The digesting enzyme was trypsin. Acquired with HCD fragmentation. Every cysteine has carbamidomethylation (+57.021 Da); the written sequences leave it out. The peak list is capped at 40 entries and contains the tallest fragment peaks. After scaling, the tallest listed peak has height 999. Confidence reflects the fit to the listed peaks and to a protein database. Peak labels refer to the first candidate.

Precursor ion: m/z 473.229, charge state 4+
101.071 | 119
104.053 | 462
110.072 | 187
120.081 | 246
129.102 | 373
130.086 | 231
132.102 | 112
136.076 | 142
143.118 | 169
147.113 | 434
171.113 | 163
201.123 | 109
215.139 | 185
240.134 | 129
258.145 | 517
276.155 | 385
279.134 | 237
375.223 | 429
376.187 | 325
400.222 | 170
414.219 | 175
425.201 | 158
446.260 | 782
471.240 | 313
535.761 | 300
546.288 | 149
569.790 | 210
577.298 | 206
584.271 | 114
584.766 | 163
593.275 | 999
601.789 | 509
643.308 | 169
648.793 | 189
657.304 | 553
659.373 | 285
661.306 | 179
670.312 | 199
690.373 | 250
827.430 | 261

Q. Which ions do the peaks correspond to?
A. b9(2+) 593.275, y4 446.260, b10(2+) 657.304, y2-H2O 258.145, imm(M) 104.053, y1 147.113, y3 375.223, y2 276.155, y1-H2O 129.102, b7(2+) 471.240, b8(2+) 535.761, b6 827.430, b5 690.373, imm(F) 120.081, y1-NH3 130.086, b10-NH3(2+) 648.793, imm(H) 110.072, b6(2+) 414.219, AV-CO internal 143.118, AV internal 171.113, b9-NH3(2+) 584.766, imm(Q) 101.071, b9-H2O(2+) 584.271

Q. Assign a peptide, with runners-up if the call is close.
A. {"SFRWLHNEDQMAVEK": "confident"}